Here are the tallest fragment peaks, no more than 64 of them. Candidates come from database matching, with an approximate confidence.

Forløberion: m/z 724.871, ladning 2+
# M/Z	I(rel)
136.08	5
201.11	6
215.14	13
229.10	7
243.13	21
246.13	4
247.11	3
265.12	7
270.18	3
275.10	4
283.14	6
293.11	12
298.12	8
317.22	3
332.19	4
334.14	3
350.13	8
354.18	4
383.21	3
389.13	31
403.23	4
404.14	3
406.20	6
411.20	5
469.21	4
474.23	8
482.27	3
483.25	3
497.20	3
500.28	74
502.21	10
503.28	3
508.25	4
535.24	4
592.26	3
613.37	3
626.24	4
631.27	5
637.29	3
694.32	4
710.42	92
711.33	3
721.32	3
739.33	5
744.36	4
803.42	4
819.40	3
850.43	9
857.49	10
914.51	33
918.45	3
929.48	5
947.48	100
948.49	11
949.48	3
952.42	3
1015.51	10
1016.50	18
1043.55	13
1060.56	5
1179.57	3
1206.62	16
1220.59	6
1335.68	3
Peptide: LEYEGFPIPANAK [very strong]
Mods: none
Molecular formula: C68H101N15O20
Share of listed intensity explained: 54%
Precursor neutral mass: 1447.727 Da
Order taken from the database: N11-K13
Annotated peaks:
332.19,y3
403.23,y4
500.28,y5
613.37,y6
710.42,y7
857.49,y8
914.51,y9
1043.55,y10
1206.62,y11
1335.68,y12
243.13,b2
406.20,b3
535.24,b4
592.26,b5
739.33,b6
949.48,b8
483.25,y5-17
721.32,b6-18
215.14,a2
711.33,a6
265.12,internal EY-28
283.14,internal PAN
293.11,internal EY
334.14,internal EGF
350.13,internal YEG
354.18,internal PANA
497.20,internal YEGF
136.08,immonium Y

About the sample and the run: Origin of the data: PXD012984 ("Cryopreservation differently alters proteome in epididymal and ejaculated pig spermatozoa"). Origin (species): Sus scrofa domesticus. Sample conditions: material: spermatozoa. The sample was digested using trypsin. The mass spectrometer was TripleTOF 5600.